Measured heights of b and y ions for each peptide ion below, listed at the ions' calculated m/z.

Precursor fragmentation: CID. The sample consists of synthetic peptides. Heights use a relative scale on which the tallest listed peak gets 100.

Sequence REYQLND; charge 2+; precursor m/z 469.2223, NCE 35
134.045	2	y1
248.088	48	y2
286.151	7	b2
345.682	34	b5^2+
361.172	23	y3
402.704	100	b6^2+
449.214	10	b3
489.230	4	y4
577.273	87	b4
652.294	3	y5
690.357	99	b5
781.336	5	y6
804.400	40	b6

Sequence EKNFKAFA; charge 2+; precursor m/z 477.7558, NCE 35
218.631	3	y4^2+
237.123	6	y2
258.145	3	b2
260.132	1	b4^2+
292.166	2	y5^2+
308.160	2	y3
349.187	19	y6^2+
372.188	21	b3
413.235	46	y7^2+
433.232	100	b7^2+
436.255	9	y4
583.324	85	y5
647.351	3	b5
697.367	25	y6
718.388	3	b6
865.457	3	b7

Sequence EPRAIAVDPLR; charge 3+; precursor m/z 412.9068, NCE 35
175.119	1	y1
193.132	16	y3^2+
250.645	22	y4^2+
288.203	4	y2
300.179	53	y5^2+
319.685	2	b6^2+
335.698	15	y6^2+
369.219	10	b7^2+
385.256	65	y3
426.732	2	b8^2+
475.259	1	b9^2+
500.283	100	y4
599.351	21	y5
638.362	3	b6
670.388	8	y6

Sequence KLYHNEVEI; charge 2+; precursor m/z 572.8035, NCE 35
242.186	2	b2
261.145	4	y2
328.679	2	b5^2+
393.201	3	b6^2+
405.250	3	b3
442.735	15	b7^2+
489.255	1	y4
507.256	100	b8^2+
508.756	3	y8^2+
542.309	8	b4
656.352	2	b5
740.357	3	y6
785.394	4	b6
884.462	24	b7
903.421	1	y7
1013.505	5	b8
1016.505	2	y8

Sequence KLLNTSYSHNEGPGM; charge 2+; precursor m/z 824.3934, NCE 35
242.186	2	b2
304.133	47	y3
355.270	10	b3
361.154	41	y4
454.248	3	b8^2+
469.313	6	b4
490.197	10	y5
522.777	3	b9^2+
570.361	13	b5
579.799	12	b10^2+
590.240	2	y11^2+
604.240	28	y6
644.320	31	b11^2+
647.262	3	y12^2+
657.393	16	b6
672.831	47	b12^2+
703.804	7	y13^2+
721.357	26	b13^2+
741.298	80	y7
749.868	100	b14^2+
760.346	29	y14^2+
828.331	5	y8
907.488	23	b8
991.394	31	y9
1044.547	61	b9
1078.426	40	y10
1158.590	47	b10
1179.474	29	y11
1287.633	86	b11
1293.516	36	y12
1344.654	68	b12
1406.600	29	y13
1519.685	11	y14

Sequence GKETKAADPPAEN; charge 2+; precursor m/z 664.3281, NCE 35
430.193	2	y4
527.246	92	y5
544.309	3	b5
598.301	28	b12^2+
615.346	2	b6
642.273	5	y6
686.383	4	b7
784.347	3	y8
801.410	100	b8
898.463	1	b9
1013.490	3	y10
1066.553	3	b11
1142.532	2	y11